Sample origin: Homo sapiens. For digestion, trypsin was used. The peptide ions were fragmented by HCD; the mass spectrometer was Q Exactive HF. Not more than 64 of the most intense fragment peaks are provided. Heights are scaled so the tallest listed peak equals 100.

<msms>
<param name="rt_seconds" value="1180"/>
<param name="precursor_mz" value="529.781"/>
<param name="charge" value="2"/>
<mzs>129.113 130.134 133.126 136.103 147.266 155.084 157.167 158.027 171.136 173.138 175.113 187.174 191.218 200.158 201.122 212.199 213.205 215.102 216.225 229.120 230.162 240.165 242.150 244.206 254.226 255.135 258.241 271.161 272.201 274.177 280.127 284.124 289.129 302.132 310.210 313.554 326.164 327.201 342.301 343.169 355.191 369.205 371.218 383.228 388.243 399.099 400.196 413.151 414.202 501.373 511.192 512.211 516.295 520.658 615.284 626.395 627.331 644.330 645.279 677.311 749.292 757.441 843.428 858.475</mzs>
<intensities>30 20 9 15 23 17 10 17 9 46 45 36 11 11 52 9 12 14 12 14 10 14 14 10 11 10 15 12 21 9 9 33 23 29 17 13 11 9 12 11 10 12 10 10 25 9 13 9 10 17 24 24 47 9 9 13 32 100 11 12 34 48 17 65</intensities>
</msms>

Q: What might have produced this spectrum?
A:
* AETLQQVNR 99%

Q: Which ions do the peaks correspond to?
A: 175.113 -> y_1 +R; 388.243 -> y_3 +VN; 516.295 -> y_4 +Q; 644.330 -> y_5 +Q; 757.441 -> y_6 +L; 858.475 -> y_7 +T; 302.132 -> b_3 +AET; 371.218 -> y_3-NH3; 627.331 -> y_5-NH3; 284.124 -> b_3-H2O; 129.113 -> imm(R)